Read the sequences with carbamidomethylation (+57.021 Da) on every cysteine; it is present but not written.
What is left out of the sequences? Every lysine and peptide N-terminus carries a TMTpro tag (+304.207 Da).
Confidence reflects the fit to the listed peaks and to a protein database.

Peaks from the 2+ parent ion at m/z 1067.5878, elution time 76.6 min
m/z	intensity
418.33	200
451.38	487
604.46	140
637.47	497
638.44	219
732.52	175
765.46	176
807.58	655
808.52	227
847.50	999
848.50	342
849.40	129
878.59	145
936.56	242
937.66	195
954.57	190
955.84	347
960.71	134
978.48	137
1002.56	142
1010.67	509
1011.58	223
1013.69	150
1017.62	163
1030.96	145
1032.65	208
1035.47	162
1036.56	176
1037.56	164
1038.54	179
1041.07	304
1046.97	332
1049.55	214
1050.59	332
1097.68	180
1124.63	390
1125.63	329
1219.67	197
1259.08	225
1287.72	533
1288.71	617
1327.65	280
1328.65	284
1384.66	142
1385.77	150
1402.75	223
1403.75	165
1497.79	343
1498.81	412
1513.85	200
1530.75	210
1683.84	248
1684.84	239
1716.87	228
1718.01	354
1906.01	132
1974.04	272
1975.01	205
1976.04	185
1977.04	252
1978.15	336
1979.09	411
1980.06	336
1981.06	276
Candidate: LSVQDYSTEGLWK
How sure: confident
Could also be: none found
Modified residues: only the fixed ones | Monoisotopic mass: 2133.1603 Da | Mass error: +0.3 ppm | Bond coverage: 11 of 12 | Measured neutral mass: 2133.161 Da
Peaks accounted for:
418.33	200	b1
451.38	487	y1
604.46	140	b3
637.47	497	y2
638.44	219	y2 iso1
732.52	175	b4
765.46	176	?
807.58	655	y4
808.52	227	y4 iso1
847.50	999	b5
848.50	342	b5 iso1
849.40	129	?
878.59	145	?
936.56	242	y5
937.66	195	?
954.57	190	?
955.84	347	?
960.71	134	?
978.48	137	?
1002.56	142	?
1010.67	509	b6
1011.58	223	b6 iso1
1013.69	150	?
1017.62	163	?
1030.96	145	?
1032.65	208	?
1035.47	162	?
1036.56	176	?
1037.56	164	?
1038.54	179	?
1041.07	304	?
1046.97	332	?
1049.55	214	?
1050.59	332	?
1097.68	180	b7
1124.63	390	y7
1125.63	329	y7 iso1
1219.67	197	?
1259.08	225	?
1287.72	533	y8
1288.71	617	?
1327.65	280	b9
1328.65	284	b9 iso1
1384.66	142	b10
1385.77	150	y9-NH3
1402.75	223	y9
1403.75	165	y9 iso1
1497.79	343	b11
1498.81	412	?
1513.85	200	y10-NH3
1530.75	210	y10
1683.84	248	b12
1684.84	239	b12 iso1
1716.87	228	y12
1718.01	354	?
1906.01	132	?
1974.04	272	?
1975.01	205	?
1976.04	185	?
1977.04	252	?
1978.15	336	?
1979.09	411	?
1980.06	336	?
1981.06	276	?

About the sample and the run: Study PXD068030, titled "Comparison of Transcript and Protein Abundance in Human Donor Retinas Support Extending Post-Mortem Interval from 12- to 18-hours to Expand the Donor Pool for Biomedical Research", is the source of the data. The origin of the sample is Homo sapiens. Retina punches were lysed in SDS/TEAB by bead beating and sonication, then S-Trap trypsin digested and TMTpro 16-plex labelled. The mixture was split into 20 online high-pH fractions, then run on low-pH 140-min RP LC on an Orbitrap Eclipse with SPS-MS3. Enzyme used for proteolysis: trypsin. Instrument and fragmentation method: Orbitrap Eclipse, CID. Low-resolution MS/MS; allow 0.5 m/z on fragment masses.